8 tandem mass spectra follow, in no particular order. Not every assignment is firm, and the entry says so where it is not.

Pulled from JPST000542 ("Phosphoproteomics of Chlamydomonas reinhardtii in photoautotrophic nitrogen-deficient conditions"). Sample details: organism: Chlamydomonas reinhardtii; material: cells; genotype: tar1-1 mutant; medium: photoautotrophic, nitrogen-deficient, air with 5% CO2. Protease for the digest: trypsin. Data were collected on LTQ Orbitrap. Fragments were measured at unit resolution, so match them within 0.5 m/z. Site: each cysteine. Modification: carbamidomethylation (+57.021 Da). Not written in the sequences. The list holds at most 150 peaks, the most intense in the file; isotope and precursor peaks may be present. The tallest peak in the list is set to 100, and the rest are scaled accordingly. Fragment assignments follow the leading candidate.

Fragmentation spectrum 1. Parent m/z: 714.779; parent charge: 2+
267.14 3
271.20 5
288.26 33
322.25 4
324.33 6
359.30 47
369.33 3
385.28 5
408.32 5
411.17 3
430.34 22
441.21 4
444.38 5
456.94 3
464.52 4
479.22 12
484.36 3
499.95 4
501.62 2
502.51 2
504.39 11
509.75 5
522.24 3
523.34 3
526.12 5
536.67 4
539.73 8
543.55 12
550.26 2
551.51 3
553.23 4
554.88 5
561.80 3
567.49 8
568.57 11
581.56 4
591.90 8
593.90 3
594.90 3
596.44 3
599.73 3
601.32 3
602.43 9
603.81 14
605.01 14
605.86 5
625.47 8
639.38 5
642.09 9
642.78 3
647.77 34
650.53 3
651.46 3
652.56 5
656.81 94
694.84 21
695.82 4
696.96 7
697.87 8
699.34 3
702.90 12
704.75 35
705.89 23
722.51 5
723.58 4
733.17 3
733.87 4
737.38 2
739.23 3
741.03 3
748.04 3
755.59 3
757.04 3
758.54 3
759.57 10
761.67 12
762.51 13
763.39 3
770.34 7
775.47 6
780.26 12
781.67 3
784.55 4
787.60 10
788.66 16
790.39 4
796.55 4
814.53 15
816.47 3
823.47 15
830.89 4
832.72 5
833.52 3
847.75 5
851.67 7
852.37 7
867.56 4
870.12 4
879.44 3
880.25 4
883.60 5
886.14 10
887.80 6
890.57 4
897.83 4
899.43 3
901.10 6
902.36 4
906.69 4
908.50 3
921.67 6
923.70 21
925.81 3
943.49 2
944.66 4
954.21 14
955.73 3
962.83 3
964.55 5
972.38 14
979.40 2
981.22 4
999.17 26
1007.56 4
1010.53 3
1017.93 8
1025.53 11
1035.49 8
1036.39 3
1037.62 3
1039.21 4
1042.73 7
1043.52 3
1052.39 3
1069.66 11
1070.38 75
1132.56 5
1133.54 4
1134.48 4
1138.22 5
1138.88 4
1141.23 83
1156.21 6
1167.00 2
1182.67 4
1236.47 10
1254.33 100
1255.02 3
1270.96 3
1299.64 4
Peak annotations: 288.26 -> y2 | 359.30 -> y3 | 430.34 -> y4 | 543.55 -> y5 | 787.60 -> y7 | 1132.56 -> y10 | 642.09 -> b5 | 886.14 -> b7 | 999.17 -> b8 | 1070.38 -> b9 | 1141.23 -> b10 | 1254.33 -> b11 | 739.23 -> b6-H2O | 972.38 -> b9-H3PO4 | 1052.39 -> b9-H2O | 1236.47 -> b11-H2O | 1133.54 -> y10 isotope
Interpretation: (ac)-S(ph)SDDDDELAALR - tentative, 55% / (ac)-SS(ph)DDDDELAALR - tentative, 40%
These differ only in where the modification sits.
Observed mass: 1427.543 Da

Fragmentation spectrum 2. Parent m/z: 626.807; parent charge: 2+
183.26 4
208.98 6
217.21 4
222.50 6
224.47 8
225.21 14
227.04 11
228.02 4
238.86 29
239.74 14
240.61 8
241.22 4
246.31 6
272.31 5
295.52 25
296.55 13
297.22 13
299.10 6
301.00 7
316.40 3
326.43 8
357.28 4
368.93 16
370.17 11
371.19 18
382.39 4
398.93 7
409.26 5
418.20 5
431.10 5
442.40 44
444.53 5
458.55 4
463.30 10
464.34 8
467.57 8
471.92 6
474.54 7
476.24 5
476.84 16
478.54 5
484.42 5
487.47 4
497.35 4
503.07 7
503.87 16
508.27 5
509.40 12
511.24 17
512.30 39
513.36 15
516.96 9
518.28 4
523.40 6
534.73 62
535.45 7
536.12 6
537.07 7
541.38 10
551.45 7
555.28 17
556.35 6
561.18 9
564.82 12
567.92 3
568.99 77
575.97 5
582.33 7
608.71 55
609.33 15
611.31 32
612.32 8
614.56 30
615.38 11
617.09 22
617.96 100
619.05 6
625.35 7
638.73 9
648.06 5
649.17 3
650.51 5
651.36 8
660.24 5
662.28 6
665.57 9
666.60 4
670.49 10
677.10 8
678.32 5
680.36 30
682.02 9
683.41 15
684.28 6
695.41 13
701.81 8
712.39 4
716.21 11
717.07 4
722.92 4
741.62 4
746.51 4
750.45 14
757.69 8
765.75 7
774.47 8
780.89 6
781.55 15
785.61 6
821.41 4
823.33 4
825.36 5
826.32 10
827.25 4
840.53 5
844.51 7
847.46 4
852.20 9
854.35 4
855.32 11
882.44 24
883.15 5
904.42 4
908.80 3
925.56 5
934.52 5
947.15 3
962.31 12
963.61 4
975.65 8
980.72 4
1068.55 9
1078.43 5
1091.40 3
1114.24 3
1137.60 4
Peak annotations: 246.31 -> y2 | 442.40 -> y4 | 513.36 -> y5 | 680.36 -> y6 | 882.44 -> y8 | 1068.55 -> y9 | 534.73 -> y9^2 | 371.19 -> b3 | 582.33 -> y6-H3PO4 | 683.41 -> y7-H3PO4 | 555.28 -> b5-H2O | 617.96 -> p-H2O^2 | 556.35 -> b5-H2O isotope | 684.28 -> y7-H3PO4 isotope
Interpretation: LAWTTS(ph)APVAR - firm, 98%
Share of listed intensity explained: 24%; Bonds covered: 6 of 10; Observed mass: 1251.599 Da

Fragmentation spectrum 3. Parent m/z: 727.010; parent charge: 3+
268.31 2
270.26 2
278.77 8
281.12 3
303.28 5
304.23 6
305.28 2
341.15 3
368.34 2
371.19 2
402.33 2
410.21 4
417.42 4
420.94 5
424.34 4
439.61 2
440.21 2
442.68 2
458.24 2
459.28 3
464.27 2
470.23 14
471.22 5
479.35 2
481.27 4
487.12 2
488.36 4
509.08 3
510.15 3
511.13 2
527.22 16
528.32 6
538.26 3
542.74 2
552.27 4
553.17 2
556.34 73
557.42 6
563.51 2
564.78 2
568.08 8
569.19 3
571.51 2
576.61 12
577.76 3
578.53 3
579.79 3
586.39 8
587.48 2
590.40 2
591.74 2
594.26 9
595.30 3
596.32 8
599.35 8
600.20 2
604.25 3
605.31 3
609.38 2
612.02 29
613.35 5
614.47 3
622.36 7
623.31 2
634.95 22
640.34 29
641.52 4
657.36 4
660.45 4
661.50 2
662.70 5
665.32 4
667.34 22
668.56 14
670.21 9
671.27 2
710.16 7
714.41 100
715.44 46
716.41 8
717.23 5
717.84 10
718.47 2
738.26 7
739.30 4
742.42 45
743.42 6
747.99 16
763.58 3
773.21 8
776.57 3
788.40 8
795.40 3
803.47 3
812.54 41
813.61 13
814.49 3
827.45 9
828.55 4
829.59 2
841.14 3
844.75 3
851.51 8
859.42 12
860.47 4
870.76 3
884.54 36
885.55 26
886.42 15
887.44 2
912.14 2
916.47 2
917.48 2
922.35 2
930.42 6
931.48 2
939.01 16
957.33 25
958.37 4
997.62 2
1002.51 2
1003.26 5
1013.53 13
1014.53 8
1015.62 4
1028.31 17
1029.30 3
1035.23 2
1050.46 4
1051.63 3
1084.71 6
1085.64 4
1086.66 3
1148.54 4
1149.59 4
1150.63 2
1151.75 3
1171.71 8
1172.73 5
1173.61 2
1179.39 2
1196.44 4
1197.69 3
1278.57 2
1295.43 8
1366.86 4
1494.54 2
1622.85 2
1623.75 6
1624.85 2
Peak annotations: 303.28 -> y2 | 459.28 -> y4 | 556.34 -> y5 | 278.77 -> y5^2 | 742.42 -> y7 | 884.54 -> y9 | 1151.75 -> y12 | 576.61 -> y12^2 | 612.02 -> y13^2 | 487.12 -> b4 | 773.21 -> b8 | 957.33 -> b10 | 1028.31 -> b11 | 1196.44 -> b13 | 747.99 -> b17^2 | 1623.75 -> b18 | 812.54 -> b18^2 | 667.34 -> y6-H2O | 795.40 -> y8-H2O | 604.25 -> b7-H3PO4 | 788.40 -> b9-H3PO4 | 859.42 -> b10-H3PO4 | 634.95 -> b15-H3PO4^2 | 670.21 -> b16-H3PO4^2 | 1622.85 -> b19-H3PO4 | 939.01 -> b21^2 or y21-H3PO4^2 | 557.42 -> y5 isotope | 743.42 -> y7 isotope | 860.47 -> b10-H3PO4 isotope | 885.55 -> y9 isotope | 958.37 -> b10 isotope | 1029.30 -> b11 isotope | 1624.85 -> b18 isotope
Interpretation: FGS(ph)DSGAALAAPAVAAGEPGVQR - fair, 65% / FGSDS(ph)GAALAAPAVAAGEPGVQR - speculative, 35%
These differ only in where the modification sits.
Observed mass: 2178.008 Da

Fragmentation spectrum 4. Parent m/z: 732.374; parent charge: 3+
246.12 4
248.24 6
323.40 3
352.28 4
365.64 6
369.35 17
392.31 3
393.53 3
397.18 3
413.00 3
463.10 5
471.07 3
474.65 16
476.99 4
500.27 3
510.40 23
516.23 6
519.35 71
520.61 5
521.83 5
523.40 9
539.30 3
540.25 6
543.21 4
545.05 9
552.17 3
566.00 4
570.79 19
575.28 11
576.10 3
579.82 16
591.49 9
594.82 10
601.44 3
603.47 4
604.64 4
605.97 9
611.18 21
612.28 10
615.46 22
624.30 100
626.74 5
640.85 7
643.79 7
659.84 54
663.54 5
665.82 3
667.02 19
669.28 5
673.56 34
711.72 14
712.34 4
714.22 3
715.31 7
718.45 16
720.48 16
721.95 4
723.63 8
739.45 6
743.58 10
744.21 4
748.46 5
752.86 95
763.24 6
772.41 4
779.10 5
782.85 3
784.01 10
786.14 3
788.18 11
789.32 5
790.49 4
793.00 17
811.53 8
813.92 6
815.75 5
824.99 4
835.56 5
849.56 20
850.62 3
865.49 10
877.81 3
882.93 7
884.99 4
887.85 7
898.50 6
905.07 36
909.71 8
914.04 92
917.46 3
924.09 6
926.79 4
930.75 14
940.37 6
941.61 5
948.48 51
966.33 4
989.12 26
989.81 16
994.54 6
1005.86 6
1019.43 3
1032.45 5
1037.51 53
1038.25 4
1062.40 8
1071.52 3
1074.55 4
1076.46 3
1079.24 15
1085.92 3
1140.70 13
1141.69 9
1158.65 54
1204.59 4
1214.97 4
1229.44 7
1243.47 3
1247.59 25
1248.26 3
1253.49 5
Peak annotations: 246.12 -> y2 | 611.18 -> y5 | 940.37 -> y8 | 1037.51 -> y9 | 519.35 -> y9^2 | 1247.59 -> y11 | 624.30 -> y11^2 | 752.86 -> y14^2 | 865.49 -> y17^2 | 914.04 -> y18^2 | 369.35 -> b4 | 748.46 -> b9 | 849.56 -> b10 | 948.48 -> b11 | 474.65 -> b11^2 | 523.40 -> b12^2 | 1158.65 -> b13 | 579.82 -> b13^2 | 793.00 -> b17^2 | 575.28 -> y11-H3PO4^2 | 615.46 -> y11-H2O^2 | 905.07 -> y18-H2O^2 | 989.12 -> y20-H2O^2 | 1140.70 -> b13-H2O | 570.79 -> b13-H2O^2 | 784.01 -> b17-H2O^2 | 720.48 -> a9 | 673.56 -> y12^2 or b8-H2O | 612.28 -> y5 isotope | 850.62 -> b10 isotope | 1141.69 -> b13-H2O isotope
Interpretation: ISPAPPGAGTVPIPTDLPT(ph)SAR - tentative, 45% / ISPAPPGAGTVPIPTDLPTS(ph)AR - tentative, 45% / ISPAPPGAGTVPIPT(ph)DLPTSAR - speculative, 10%
These differ only in where the modification sits.
Observed mass: 2194.100 Da

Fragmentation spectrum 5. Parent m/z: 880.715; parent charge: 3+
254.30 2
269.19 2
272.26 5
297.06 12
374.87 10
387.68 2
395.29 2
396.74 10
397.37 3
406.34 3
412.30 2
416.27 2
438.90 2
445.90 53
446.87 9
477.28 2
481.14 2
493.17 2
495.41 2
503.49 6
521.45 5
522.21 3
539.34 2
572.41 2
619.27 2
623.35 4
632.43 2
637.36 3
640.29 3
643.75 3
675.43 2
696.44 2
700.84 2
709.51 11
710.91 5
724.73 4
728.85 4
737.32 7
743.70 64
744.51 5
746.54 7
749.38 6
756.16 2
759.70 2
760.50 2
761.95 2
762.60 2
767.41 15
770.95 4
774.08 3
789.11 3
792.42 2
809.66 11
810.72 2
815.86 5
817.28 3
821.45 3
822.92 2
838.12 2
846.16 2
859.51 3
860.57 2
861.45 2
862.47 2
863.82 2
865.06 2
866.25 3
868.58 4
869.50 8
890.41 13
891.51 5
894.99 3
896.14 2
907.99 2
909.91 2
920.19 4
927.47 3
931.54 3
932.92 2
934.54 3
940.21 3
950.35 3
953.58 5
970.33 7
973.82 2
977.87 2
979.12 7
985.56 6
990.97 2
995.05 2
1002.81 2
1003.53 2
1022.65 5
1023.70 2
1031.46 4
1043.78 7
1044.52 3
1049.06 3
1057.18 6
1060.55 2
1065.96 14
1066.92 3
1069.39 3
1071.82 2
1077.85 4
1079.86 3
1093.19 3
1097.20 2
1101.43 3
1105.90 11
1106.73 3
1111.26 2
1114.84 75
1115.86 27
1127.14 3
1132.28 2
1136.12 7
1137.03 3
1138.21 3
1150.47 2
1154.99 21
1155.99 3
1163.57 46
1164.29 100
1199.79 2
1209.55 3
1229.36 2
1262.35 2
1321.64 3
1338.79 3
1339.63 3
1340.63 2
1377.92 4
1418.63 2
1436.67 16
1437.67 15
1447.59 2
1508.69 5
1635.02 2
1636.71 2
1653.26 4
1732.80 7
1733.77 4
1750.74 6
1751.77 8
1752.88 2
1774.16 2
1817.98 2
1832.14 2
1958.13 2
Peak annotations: 272.26 -> y2 | 637.36 -> y5 | 890.41 -> y7 | 445.90 -> y7^2 | 774.08 -> y13^2 | 894.99 -> y16^2 | 1114.84 -> y20^2 | 1163.57 -> y21^2 | 1750.74 -> b18 | 792.42 -> y7-H3PO4 | 396.74 -> y7-H3PO4^2 | 760.50 -> y14-H3PO4^2 | 1022.65 -> y19-H3PO4^2 | 1065.96 -> y20-H3PO4^2 | 1105.90 -> y20-H2O^2 | 767.41 -> y22-H3PO4^3 | 297.06 -> b4-H2O | 953.58 -> b20-H3PO4^2 | 1136.12 -> b23-H3PO4^2 | 743.70 -> y20^3 or y21-H3PO4^3 | 809.66 -> y14^2 or b17-H2O^2 | 891.51 -> y7 isotope | 1751.77 -> b18 isotope
Interpretation: AATAPSGS(ph)ENGAVAIEEDPRPTS(ph)PR - tentative, 50% / AATAPS(ph)GSENGAVAIEEDPRPTS(ph)PR - tentative, 45%
These differ only in where the modification sits.
Observed mass: 2639.123 Da

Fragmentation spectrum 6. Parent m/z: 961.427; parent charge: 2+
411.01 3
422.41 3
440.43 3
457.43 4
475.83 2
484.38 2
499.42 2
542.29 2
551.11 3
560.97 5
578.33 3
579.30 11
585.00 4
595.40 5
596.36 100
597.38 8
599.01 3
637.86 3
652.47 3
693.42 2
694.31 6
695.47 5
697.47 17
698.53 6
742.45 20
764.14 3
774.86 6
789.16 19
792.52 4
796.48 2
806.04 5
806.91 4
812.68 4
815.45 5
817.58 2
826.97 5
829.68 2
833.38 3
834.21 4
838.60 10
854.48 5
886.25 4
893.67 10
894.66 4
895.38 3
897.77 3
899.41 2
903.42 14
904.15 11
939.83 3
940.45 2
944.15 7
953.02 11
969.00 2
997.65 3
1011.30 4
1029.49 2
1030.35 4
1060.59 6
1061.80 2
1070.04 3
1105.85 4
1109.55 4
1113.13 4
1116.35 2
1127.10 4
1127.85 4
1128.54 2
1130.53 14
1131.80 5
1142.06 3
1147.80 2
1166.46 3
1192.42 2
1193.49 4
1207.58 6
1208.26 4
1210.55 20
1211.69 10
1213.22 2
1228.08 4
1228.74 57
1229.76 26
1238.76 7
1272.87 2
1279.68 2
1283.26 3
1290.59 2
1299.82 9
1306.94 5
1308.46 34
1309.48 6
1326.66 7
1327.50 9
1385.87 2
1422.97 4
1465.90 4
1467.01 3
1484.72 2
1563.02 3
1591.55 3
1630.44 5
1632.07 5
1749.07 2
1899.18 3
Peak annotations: 499.42 -> y5 | 697.47 -> y7 | 893.67 -> y9 | 1060.59 -> y10 | 1131.80 -> y11 | 1228.74 -> y12 | 1299.82 -> y13 | 742.45 -> y15^2 | 694.31 -> b7 | 1029.49 -> b10 | 1326.66 -> b13 | 1385.87 -> y15-H3PO4 | 1465.90 -> y15-H2O | 596.36 -> b7-H3PO4 | 693.42 -> b8-H3PO4 | 1207.58 -> b12-H2O | 1308.46 -> b13-H2O | 595.40 -> a6 | 597.38 -> b7-H3PO4 isotope | 698.53 -> y7 isotope | 894.66 -> y9 isotope | 1229.76 -> y12 isotope | 1309.48 -> b13-H2O isotope | 1467.01 -> y15-H2O isotope
Interpretation: GDVS(ph)PSAPAS(ph)PVTPPGAVR - firm, 99%
Share of listed intensity explained: 49%; Bonds covered: 9 of 18; Observed mass: 1920.839 Da

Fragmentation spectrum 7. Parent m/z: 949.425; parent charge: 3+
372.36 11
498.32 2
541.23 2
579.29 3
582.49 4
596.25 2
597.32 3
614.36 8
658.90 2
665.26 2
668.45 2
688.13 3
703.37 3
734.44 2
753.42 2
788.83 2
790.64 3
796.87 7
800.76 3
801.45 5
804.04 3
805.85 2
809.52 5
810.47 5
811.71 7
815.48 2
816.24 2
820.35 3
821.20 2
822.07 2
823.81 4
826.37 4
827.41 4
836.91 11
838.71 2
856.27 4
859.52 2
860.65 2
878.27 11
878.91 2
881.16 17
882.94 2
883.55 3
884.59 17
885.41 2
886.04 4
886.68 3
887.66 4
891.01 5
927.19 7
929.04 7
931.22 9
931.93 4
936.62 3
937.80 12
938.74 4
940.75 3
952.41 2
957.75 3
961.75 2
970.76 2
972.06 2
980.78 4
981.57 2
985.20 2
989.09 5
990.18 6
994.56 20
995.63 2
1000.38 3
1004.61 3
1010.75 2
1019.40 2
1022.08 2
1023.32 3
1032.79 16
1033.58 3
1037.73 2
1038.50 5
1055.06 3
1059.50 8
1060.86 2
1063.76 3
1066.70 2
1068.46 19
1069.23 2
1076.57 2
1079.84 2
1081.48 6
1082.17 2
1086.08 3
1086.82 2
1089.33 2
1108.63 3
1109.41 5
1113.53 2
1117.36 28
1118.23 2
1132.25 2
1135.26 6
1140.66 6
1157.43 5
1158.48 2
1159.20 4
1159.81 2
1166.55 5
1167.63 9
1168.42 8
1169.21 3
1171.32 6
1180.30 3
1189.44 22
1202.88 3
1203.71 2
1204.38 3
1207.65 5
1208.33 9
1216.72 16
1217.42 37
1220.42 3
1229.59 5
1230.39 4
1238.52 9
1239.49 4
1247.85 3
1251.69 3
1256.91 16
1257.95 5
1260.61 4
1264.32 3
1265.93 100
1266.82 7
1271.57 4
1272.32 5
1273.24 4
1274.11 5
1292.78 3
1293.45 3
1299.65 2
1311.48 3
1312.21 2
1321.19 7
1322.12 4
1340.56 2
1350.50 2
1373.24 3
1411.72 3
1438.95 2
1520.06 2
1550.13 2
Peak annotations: 372.36 -> y4 | 582.49 -> y6 | 994.56 -> y10 | 1117.36 -> y21^2 | 1217.42 -> y23^2 | 1265.93 -> y24^2 | 614.36 -> b6 | 1238.52 -> b23^2 | 1032.79 -> y20-H3PO4^2 | 1068.46 -> y21-H3PO4^2 | 1208.33 -> y23-H2O^2 | 1216.72 -> y24-H3PO4^2 | 1256.91 -> y24-H2O^2 | 878.27 -> b17-H3PO4^2 | 990.18 -> b19-H3PO4^2 | 1189.44 -> b23-H3PO4^2 | 881.16 -> y25-H2O^3 or y25-NH3^3 | 995.63 -> y10 isotope
Interpretation: TSQPTVASGS(ph)ISHQDLYS(ph)GSTPLPAGK - speculative, 30% / TSQPTVAS(ph)GSISHQDLYS(ph)GSTPLPAGK - speculative, 20% / TSQPTVASGS(ph)ISHQDLYSGST(ph)PLPAGK - speculative, 15% / TSQPTVASGS(ph)ISHQDLYSGS(ph)TPLPAGK - speculative, 10%
These differ only in where the modification sits.
Observed mass: 2845.253 Da

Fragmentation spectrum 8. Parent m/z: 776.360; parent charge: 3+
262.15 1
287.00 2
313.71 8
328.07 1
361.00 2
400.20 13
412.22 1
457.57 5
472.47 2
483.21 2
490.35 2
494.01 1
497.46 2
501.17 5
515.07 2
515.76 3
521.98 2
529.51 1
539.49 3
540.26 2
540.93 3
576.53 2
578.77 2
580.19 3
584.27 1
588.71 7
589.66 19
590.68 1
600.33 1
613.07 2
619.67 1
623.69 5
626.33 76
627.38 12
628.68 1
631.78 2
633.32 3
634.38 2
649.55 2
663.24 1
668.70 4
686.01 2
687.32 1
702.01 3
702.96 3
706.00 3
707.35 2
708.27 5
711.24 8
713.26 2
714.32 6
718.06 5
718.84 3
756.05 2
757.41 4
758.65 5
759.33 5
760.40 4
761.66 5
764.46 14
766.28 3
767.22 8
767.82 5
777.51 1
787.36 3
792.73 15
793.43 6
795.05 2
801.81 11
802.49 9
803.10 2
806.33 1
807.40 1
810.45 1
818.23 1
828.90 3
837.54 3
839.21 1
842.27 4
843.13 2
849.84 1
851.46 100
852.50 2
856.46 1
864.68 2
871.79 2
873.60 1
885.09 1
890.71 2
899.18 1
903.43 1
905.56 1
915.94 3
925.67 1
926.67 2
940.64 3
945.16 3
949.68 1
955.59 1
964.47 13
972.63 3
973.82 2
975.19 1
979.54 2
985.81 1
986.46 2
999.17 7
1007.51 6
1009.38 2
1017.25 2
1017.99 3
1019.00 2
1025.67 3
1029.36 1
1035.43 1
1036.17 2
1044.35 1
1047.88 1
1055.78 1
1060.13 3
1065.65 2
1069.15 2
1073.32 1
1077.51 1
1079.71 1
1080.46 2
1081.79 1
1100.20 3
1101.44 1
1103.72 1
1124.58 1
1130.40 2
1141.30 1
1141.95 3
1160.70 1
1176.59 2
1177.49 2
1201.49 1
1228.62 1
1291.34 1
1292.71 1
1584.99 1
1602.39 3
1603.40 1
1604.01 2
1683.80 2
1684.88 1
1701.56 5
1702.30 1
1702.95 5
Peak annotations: 400.20 -> y3 | 626.33 -> y5 | 313.71 -> y5^2 | 999.17 -> y21^2 | 501.17 -> b6 | 801.81 -> b19^2 | 1701.56 -> b20 | 851.46 -> b20^2 | 964.47 -> b22^2 | 708.27 -> y6-NH3 | 792.73 -> b19-H2O^2 | 802.49 -> b20-H3PO4^2 | 627.38 -> y5 isotope
Interpretation: TSAAGLGAGSTAGAGGS(ph)TFVPEPQR - tentative, 50% / TSAAGLGAGS(ph)TAGAGGSTFVPEPQR - speculative, 15% / TSAAGLGAGSTAGAGGST(ph)FVPEPQR - speculative, 15%
These differ only in where the modification sits.
Observed mass: 2326.058 Da